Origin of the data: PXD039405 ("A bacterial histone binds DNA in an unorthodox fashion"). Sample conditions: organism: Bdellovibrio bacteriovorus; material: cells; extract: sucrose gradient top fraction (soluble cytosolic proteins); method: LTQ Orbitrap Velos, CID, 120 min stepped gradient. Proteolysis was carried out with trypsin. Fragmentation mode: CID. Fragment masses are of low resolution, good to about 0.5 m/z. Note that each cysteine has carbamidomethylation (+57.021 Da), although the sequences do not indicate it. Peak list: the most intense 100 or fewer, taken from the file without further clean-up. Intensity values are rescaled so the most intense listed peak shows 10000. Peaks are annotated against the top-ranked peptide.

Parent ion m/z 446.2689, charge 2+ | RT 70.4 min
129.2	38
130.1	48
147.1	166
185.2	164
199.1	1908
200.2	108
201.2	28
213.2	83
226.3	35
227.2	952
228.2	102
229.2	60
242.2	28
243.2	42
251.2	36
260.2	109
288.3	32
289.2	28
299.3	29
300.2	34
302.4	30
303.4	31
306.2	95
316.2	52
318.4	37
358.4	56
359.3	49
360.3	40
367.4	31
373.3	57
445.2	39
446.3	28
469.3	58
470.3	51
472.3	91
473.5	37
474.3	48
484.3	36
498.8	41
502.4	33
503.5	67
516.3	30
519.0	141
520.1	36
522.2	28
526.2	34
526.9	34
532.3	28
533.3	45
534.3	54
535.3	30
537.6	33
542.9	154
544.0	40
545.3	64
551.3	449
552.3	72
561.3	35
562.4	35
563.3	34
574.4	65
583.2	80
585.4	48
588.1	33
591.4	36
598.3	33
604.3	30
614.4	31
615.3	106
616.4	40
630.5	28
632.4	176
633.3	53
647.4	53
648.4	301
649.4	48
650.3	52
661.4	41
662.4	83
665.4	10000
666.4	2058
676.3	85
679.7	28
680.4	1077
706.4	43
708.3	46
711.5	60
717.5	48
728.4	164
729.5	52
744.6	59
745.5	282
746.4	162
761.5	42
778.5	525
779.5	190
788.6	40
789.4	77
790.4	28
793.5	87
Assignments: y4 = 551.3, y5 = 665.4, y6 = 778.5, b2 = 227.2, b6 = 745.5, y5-NH3 = 648.4, a2 = 199.1, y4 iso1 = 552.3, y5-NH3 iso1 = 649.4, y5 iso1 = 666.4, b6 iso1 = 746.4, y6 iso1 = 779.5
Rank 1: LINQYLK [secure]
Mods: none
Chemical formula: C42H70N10O11
Precursor error: +0.8 ppm
Intensity explained: 74%
Backbone bonds with an ion: 4 of 6